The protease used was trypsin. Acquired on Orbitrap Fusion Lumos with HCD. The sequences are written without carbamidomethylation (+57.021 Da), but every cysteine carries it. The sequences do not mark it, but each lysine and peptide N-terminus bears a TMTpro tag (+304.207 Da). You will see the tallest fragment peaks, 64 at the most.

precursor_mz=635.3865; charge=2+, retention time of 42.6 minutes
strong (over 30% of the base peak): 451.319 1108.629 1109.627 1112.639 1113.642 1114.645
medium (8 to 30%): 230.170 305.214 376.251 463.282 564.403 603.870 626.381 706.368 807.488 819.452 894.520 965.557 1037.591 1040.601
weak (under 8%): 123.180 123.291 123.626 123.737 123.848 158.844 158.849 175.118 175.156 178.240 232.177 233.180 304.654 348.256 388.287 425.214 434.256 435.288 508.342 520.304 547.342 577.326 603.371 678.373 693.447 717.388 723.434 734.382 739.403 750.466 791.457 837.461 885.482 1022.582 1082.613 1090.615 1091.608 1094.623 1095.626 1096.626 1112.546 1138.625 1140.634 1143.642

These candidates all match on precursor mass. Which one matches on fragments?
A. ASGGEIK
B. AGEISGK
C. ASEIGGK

Option A. Count the b and y ions that match: 12 for A, 5 for B and 7 for C.

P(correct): 0.99
Annotated peaks: tag ion = 305.214 | a1+ = 348.256 | b1+ = 376.251 | a2+ = 435.288 | y1+ = 451.319 | b2+ = 463.282 | b3+ = 520.304 | y2+ = 564.403 | b4+ = 577.326 | prec-H2O++ = 626.381 | a5+ = 678.373 | y3+ = 693.447 | b5+ = 706.368 | y4+ = 750.466 | a6+ = 791.457 | y5+ = 807.488 | b6+ = 819.452 | y6+ = 894.520